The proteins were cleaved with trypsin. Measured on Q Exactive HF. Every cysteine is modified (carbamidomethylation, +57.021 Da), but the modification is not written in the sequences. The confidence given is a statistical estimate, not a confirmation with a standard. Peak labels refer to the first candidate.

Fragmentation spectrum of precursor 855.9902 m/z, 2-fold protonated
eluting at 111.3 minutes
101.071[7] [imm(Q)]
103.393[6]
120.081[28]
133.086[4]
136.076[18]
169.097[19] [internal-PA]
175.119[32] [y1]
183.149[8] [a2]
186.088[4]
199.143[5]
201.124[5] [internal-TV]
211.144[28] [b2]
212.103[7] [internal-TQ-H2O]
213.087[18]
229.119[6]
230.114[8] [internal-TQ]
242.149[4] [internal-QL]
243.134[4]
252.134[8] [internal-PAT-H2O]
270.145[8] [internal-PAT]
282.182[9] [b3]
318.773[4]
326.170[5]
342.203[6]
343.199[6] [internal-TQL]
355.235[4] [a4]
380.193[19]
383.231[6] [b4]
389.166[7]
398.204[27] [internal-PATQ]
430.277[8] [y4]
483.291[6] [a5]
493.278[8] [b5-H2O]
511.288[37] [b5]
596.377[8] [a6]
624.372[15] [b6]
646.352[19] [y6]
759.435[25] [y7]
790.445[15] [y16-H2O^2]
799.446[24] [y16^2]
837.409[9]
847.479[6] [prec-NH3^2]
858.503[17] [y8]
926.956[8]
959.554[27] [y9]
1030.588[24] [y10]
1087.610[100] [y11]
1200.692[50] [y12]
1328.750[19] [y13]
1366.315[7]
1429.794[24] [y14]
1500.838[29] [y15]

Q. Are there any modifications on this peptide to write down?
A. No reportable modification.

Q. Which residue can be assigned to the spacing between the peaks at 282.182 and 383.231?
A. Gap 101.049: threonine (T), residue mass 101.048.

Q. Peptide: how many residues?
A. Residue count: 17.

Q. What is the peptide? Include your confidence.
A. IPATQLGATVISEALAR (0.99)